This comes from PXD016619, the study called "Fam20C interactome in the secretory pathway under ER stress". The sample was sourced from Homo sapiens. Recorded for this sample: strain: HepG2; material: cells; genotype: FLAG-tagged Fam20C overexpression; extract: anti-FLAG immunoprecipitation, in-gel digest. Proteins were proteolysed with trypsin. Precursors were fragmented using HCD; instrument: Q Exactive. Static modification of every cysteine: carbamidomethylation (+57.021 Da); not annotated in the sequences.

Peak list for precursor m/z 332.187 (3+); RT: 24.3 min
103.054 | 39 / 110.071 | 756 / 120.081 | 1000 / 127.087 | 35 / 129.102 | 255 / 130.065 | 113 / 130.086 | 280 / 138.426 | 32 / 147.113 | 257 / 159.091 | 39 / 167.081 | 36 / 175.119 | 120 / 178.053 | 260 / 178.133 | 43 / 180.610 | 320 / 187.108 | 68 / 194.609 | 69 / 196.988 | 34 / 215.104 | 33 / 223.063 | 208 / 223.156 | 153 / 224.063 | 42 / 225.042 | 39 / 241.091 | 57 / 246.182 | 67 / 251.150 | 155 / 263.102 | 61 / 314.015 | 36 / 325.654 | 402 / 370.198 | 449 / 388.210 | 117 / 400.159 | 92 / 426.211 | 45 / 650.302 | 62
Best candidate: HIHFDVVK - 0.99
Elemental formula: C47H71N13O11
Theoretical neutral mass: 993.5396 Da
Cleavages seen: 5 of 7
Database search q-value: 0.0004
Protein: Protein pelota homolog (PELO, Q9BRX2)
Protein positions: 196-203
Organism: Homo sapiens
Stretches of unproven order: H1-I2, F4-D5
Peak labels: 110.07 imm(H), 120.08 imm(F), 129.10 y1-H2O, 130.09 y1-NH3, 147.11 y1, 187.11 DV-CO internal, 194.61 b3^2, 215.10 DV internal, 223.16 a2, 246.18 y2, 251.15 b2, 263.10 FD internal, 325.65 b5^2, 370.20 b3-H2O, 388.21 b3, 400.16 HFD internal, 650.30 b5